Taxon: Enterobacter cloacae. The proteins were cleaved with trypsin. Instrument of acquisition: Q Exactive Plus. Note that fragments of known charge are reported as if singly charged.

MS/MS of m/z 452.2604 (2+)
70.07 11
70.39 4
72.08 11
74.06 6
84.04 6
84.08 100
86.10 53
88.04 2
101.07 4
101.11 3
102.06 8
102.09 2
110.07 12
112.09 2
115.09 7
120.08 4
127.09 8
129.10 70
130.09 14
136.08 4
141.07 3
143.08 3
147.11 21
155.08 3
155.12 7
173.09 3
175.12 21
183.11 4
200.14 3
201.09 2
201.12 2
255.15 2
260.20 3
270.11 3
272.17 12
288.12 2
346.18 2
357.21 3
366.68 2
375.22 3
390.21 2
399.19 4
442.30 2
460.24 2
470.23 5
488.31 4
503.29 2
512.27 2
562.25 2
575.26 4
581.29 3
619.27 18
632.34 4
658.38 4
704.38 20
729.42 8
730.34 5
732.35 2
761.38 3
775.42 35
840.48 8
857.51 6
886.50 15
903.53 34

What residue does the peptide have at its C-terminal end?
That is lysine (K).

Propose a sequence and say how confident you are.
KASEIS[Formyl]IK
Posterior probability: 0.90

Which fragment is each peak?
84.04 -> imm(E-H2O), 84.08 -> imm(K-NH3), 86.10 -> imm(L/I), 101.11 -> a(1), 102.06 -> imm(E), 129.10 -> y(1)-H2O, 130.09 -> y(1)-NH3, 147.11 -> y(1), 183.11 -> b(2)-NH3, 200.14 -> b(2), 260.20 -> y(2), 270.11 -> int(ASE-H2O), 288.12 -> int(ASE), 357.21 -> y(3)-H2O, 375.22 -> y(3), 399.19 -> b(4)-NH3, 488.31 -> y(4), 512.27 -> b(5)-NH3, 704.38 -> y(6), 775.42 -> y(7)